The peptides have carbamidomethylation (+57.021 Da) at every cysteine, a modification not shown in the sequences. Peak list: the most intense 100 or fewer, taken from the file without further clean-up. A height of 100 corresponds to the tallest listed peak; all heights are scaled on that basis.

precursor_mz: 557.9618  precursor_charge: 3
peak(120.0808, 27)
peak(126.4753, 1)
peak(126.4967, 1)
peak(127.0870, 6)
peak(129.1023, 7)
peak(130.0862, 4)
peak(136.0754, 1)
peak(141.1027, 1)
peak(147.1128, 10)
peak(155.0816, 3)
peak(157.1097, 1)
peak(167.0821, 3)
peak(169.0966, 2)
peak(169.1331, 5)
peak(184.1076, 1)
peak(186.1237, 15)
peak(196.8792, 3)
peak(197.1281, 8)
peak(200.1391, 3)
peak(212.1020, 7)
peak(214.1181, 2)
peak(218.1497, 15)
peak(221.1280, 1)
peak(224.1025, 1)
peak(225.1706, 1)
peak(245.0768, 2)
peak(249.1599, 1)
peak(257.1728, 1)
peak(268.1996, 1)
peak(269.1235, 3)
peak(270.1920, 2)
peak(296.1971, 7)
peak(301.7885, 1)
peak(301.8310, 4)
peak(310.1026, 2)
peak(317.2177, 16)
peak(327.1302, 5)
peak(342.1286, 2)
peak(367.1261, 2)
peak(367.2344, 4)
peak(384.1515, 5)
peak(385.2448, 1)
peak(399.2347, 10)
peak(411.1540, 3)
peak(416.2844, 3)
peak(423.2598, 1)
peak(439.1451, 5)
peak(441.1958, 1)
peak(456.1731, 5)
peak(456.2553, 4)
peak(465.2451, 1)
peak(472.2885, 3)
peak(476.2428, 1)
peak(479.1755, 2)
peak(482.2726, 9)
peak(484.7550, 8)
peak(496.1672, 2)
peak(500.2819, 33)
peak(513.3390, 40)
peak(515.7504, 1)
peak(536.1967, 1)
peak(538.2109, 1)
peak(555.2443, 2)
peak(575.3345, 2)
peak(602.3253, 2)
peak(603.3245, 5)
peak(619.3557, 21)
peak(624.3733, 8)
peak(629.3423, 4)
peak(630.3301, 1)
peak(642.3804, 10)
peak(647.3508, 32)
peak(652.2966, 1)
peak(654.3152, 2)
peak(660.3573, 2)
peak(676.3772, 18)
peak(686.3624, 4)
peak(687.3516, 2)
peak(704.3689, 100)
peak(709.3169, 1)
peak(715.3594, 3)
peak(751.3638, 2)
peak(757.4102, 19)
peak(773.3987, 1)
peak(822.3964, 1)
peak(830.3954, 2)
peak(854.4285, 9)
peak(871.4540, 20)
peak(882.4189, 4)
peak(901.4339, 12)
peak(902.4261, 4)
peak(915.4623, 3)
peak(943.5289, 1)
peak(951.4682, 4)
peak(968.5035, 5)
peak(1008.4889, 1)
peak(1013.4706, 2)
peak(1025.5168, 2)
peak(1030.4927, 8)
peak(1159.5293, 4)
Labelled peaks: imm F at 120.08 | b2-NH3^2 at 127.09 | y1-H2O at 129.10 | y1-NH3 at 130.09 | y1 at 147.11 | int GP at 155.08 | int PV-CO at 169.13 | int PN-CO at 184.11 | int PV at 197.13 | y2-H2O at 200.14 | int PN at 212.10 | y2 at 218.15 | int DE at 245.08 | y5^2 at 257.17 | int GPN at 269.12 | b2 at 270.19 | int PVV at 296.20 | y3 at 317.22 | int PND at 327.13 | int DEP at 342.13 | int PVVA at 367.23 | int GPND at 384.15 | b3 at 399.23 | y4 at 416.28 | int DEPV at 441.20 | int PNDE at 456.17 | a4 at 472.29 | y9-NH3^2 at 476.24 | b4-H2O at 482.27 | y9^2 at 484.76 | b4 at 500.28 | y5 at 513.34 | b9^2 at 515.75 | a5 at 619.36 | y6-H2O at 624.37 | b5-H2O at 629.34 | b5-NH3 at 630.33 | y6 at 642.38 | b5 at 647.35 | int PNDEPV at 652.30 | a6 at 676.38 | b6-H2O at 686.36 | b6-NH3 at 687.35 | b6 at 704.37 | y7 at 757.41 | y8-NH3 at 854.43 | y8 at 871.45 | b8 at 915.46 | y9-NH3 at 951.47 | y9 at 968.50 | y10-NH3 at 1008.49 | b9-NH3 at 1013.47 | y10 at 1025.52 | b9 at 1030.49 | b10 at 1159.53
Best match: RLETFGPNDEPVVAK (0.99)
Calculated monoisotopic mass: 1670.8628 Da
Error: +0.5 ppm
Explained intensity: 83%
Cleavages seen: 13 of 14
Source protein: 3-phytase (SMACR_08881, A0A8S9A3P7)
Species: Sordaria macrospora
Observed mass: 1670.864 Da
Residues whose order the peaks leave open: R1-L2

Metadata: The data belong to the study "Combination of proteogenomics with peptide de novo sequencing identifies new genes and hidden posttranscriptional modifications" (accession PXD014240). Species sampled: Sordaria macrospora. Recorded for this sample: strain: R19027 (wild type); genotype: wild type; genome: PRJNA391581; material: mycelium; time: 7 days; medium: BMM liquid medium; method: trypsin digestion, pH 8. The protein sample was treated with trypsin for digestion.